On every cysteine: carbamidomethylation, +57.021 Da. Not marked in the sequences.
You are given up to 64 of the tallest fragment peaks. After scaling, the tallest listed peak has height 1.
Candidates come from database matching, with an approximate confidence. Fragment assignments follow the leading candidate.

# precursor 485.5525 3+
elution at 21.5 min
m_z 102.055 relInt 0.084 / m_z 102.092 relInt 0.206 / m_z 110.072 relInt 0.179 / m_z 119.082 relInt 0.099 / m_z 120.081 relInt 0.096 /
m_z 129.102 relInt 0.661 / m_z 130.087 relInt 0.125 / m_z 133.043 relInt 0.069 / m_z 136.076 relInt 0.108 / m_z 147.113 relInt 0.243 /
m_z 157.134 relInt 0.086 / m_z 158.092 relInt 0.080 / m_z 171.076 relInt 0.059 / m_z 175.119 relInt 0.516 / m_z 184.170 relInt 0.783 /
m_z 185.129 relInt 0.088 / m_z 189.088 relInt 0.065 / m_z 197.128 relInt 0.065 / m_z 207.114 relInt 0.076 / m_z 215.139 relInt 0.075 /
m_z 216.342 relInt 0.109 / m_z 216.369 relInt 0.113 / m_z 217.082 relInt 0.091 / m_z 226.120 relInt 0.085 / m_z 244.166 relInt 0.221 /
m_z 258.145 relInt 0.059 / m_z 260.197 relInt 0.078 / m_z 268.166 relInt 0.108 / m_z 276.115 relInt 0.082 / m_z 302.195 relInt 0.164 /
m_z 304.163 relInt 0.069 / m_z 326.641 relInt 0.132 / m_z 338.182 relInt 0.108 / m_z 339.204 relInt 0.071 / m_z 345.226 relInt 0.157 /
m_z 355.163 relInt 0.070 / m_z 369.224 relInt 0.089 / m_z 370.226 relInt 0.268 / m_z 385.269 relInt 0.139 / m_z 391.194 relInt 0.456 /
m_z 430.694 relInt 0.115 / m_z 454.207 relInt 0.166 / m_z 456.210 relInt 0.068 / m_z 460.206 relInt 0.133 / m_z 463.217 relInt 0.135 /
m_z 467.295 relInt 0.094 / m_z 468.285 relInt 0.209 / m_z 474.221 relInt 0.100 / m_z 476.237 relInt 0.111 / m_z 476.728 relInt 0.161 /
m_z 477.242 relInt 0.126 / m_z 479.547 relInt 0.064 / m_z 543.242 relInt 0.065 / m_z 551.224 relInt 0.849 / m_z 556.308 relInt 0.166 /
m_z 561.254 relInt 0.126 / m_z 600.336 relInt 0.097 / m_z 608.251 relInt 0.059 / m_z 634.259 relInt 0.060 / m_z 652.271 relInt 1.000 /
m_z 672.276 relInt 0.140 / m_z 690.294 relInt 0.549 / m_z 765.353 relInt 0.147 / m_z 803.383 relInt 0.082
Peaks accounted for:
- imm(E), 102.055
- imm(C(cam)), 133.043
- y1-NH3+, 158.092
- y1+, 175.119
- a2+, 189.088
- int. IT-H2O, 197.128
- int. IT, 215.139
- b2+, 217.082
- y4++, 276.115
- y2+, 304.163
- y5++, 326.641
- y3+, 391.194
- b4+, 460.206
- int. KDTE, 474.221
- parent-H2O+++, 479.547
- b5-H2O+, 543.242
- y4+, 551.224
- b5+, 561.254
- y5-H2O+, 634.259
- y5+, 652.271
- b6-H2O+, 672.276
- b6+, 690.294
- y6+, 765.353
- b7+, 803.383
Call: TDKDTEITCSER
Confidence: firm, 99%
Calculated monoisotopic mass: 1453.6355 Da | Matched intensity: 45% | Cleavages seen: 9 of 11 | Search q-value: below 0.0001 | Precursor neutral mass: 1453.636 Da | Residues whose order the peaks leave open: T1-D2, K3-D4

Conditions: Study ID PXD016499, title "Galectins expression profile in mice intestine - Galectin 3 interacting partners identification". Sampled organism(s): Mus musculus. Sample conditions: strain: C57BL/6; material: jejunum enterocytes. Cleaved with trypsin. The data were collected using HCD fragmentation.